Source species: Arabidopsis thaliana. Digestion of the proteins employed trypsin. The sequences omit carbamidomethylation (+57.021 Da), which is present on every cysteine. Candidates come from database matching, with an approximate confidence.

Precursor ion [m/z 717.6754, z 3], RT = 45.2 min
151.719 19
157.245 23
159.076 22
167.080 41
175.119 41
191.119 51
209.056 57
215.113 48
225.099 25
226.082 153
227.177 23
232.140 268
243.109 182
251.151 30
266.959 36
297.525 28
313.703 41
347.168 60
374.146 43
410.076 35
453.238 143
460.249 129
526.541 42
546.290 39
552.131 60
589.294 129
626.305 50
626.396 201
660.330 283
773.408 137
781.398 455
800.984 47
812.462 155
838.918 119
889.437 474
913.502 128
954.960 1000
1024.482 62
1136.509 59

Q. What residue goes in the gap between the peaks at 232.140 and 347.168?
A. Gap: 115.028 | Match: aspartate (D) | Residue mass: 115.027

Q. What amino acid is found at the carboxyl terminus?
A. It is arginine (R).

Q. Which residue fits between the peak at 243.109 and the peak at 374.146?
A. The interval measures 131.037 and matches methionine (M), residue mass 131.040.

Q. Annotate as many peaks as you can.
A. {"y_1": 175.119, "a_2": 215.113, "b_2-H2O": 225.099, "b_2-NH3": 226.082, "y_2": 232.140, "b_2": 243.109, "y_3": 347.168, "b_3": 374.146, "y_4": 460.249, "y_5": 589.294, "y_6": 660.330, "y_7": 773.408, "y_13 2+": 781.398, "y_14 2+": 838.918, "y_15 2+": 889.437, "y_16 2+": 954.960}

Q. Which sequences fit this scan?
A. NQMTDLRFENELAEIDGR 0.99

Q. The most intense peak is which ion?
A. The peak at m/z 954.960 is assigned to y_16 2+, which represents the last 16 residues (MTDLRFENELAEIDGR), charge 2+.